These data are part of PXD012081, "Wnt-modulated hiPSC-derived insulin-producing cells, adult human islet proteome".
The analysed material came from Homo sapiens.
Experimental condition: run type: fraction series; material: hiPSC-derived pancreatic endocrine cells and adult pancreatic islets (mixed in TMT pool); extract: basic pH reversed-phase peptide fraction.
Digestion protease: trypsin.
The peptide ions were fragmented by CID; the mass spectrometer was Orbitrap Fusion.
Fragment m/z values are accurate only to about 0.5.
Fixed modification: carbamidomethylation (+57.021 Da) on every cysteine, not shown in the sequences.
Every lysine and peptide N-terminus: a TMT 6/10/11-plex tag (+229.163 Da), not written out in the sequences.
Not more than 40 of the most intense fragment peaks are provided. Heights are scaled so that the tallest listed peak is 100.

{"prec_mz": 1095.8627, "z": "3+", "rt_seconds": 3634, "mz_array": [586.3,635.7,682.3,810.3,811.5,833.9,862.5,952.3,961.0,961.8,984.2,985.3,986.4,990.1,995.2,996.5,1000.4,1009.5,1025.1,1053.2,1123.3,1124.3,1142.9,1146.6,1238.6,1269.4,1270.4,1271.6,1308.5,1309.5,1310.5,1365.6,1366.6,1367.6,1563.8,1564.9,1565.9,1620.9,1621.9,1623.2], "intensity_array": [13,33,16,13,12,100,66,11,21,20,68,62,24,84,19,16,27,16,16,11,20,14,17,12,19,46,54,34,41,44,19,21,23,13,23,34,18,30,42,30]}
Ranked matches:
1. GPQGLQGQQGGAGPTGPP(ox)GEP(ox)GDP(ox)GPMGPIGSR	20%
2. GPQGLQGQQGGAGPTGPP(ox)GEP(ox)GDPGPM(ox)GPIGSR	5%
Observed mass: 3284.566 Da
Fragment matches for the leading candidate: y6 586.3 | b5 682.3 | b6 810.3 | y20^2 961.0 | y10 984.2 | b8 995.2 | y22^2 1025.1 | y23^2 1053.2 | b9 1123.3 | b9 M+1 1124.3 | y27^2 1238.6 | y13 1269.4 | b12 1308.5 | b13 1365.6 | b15 1563.8